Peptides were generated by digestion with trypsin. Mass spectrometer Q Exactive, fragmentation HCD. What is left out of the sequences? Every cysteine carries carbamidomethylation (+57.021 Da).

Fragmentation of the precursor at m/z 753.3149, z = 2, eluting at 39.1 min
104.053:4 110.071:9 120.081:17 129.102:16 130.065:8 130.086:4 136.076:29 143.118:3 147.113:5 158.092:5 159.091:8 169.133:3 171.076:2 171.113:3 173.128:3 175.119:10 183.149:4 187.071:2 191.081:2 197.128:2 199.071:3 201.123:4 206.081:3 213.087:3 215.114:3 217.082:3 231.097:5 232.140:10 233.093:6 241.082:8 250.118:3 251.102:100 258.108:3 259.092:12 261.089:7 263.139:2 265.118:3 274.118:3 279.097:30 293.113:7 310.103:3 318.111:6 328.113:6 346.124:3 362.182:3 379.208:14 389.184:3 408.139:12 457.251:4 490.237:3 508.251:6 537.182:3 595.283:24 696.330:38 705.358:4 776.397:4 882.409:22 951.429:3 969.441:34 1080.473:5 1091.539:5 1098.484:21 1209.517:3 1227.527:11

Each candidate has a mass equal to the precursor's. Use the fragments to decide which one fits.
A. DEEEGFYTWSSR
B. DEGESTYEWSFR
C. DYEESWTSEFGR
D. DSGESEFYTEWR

Answer: C (DYEESWTSEFGR). The b and y ion matches total 1 for A, 1 for B, 13 for C and 2 for D.

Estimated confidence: very high
Fragment matches: 175.119 y1, 232.140 y2, 379.208 y3, 508.251 y4, 595.283 y5, 696.330 y6, 882.409 y7, 969.441 y8, 1098.484 y9, 1227.527 y10, 279.097 b2, 408.139 b3, 537.182 b4, 158.092 y1-17, 215.114 y2-17, 362.182 y3-17, 490.237 y4-18, 951.429 y8-18, 1080.473 y9-18, 1209.517 y10-18, 261.089 b2-18, 251.102 a2, 199.071 int. ES-18, 217.082 int. ES, 231.097 int. EE-28, 241.082 int. EE-18, 259.092 int. EE, 265.118 int. YE-28, 274.118 int. SW, 293.113 int. YE, 328.113 int. EES-18, 346.124 int. EES, 120.081 imm(F), 136.076 imm(Y), 159.091 imm(W)